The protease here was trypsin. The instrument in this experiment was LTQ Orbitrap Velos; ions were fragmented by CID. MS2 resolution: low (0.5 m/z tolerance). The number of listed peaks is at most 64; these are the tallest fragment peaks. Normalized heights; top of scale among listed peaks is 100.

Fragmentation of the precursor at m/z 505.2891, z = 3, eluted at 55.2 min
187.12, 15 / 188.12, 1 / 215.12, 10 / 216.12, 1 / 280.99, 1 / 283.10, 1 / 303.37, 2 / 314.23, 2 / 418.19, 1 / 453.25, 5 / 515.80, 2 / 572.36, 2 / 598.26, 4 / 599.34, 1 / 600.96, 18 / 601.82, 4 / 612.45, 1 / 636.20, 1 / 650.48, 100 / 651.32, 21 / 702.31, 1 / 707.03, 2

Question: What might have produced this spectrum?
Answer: TLVGIGFLDPEKPK - 0.99

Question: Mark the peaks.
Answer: 598.26 [y5], 515.80 [y9++], 600.96 [y11++], 650.48 [y12++], 707.03 [y13++], 215.12 [b2], 187.12 [a2], 599.34 [y5 isotope]